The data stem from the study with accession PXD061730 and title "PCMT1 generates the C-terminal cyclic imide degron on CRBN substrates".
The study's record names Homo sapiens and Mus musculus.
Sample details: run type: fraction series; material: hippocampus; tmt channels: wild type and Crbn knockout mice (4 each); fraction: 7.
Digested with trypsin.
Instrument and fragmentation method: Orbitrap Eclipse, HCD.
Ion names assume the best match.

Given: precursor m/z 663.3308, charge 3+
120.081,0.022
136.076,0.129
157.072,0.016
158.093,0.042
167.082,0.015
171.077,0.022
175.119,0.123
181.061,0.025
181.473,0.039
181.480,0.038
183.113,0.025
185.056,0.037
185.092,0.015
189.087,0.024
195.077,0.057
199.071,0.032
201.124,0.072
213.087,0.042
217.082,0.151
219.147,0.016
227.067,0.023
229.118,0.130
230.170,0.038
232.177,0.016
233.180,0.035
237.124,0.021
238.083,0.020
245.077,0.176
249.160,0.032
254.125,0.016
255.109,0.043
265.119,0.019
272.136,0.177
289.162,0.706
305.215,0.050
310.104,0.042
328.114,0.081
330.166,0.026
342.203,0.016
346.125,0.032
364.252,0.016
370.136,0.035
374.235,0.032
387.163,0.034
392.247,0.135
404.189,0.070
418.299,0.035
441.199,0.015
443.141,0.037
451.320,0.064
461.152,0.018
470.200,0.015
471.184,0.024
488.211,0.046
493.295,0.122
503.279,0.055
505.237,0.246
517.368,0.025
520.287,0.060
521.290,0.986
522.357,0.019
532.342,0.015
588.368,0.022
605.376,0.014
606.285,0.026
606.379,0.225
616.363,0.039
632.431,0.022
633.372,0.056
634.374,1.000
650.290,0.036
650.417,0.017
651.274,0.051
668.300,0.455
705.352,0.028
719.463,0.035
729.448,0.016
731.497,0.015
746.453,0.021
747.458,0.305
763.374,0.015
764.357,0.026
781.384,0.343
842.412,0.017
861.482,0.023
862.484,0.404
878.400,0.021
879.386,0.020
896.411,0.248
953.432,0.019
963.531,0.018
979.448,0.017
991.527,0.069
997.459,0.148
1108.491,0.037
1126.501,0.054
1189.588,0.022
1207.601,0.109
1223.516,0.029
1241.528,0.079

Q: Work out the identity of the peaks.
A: 175.119 is y(1), 289.162 is y(2), 404.189 is y(3), 505.237 is y(4), 668.300 is y(5), 781.384 is y(6), 896.411 is y(7), 997.459 is y(8), 1126.501 is y(9), 1241.528 is y(10), 392.247 is b(1), 521.290 is b(2), 634.374 is b(3), 747.458 is b(4), 862.484 is b(5), 991.527 is b(6), 1207.601 is b(8), 158.093 is y(1)-NH3, 272.136 is y(2)-NH3, 387.163 is y(3)-NH3, 488.211 is y(4)-NH3, 650.290 is y(5)-H2O, 651.274 is y(5)-NH3, 763.374 is y(6)-H2O, 764.357 is y(6)-NH3, 878.400 is y(7)-H2O, 879.386 is y(7)-NH3, 979.448 is y(8)-H2O, 1108.491 is y(9)-H2O, 1223.516 is y(10)-H2O, 503.279 is b(2)-H2O, 616.363 is b(3)-H2O, 729.448 is b(4)-H2O, 1189.588 is b(8)-H2O, 364.252 is a(1), 493.295 is a(2), 606.379 is a(3), 719.463 is a(4), 963.531 is a(6), 189.087 is TD-CO internal, 199.071 is TD-H2O internal, 201.124 is LD-CO internal, 217.082 is TD internal, 227.067 is DE-H2O internal, 229.118 is LD internal, 237.124 is YT-CO internal, 245.077 is DE internal, 265.119 is YT internal, 328.114 is DET-H2O internal, 330.166 is TDL internal, 342.203 is ILD internal, 346.125 is DET internal, 461.152 is DETD internal, 136.076 is Y immonium, 305.215 is intact tag

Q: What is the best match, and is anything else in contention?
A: [+304.2071]-SEILDETDLYTDNR (99%)

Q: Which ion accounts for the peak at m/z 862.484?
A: Ion b(5) is the peak at m/z 862.484: the first 5 residues (SEILD), charge 1+.

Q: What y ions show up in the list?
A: y1, y2, y3, y4, y5, y6, y7, y8, y9 and y10.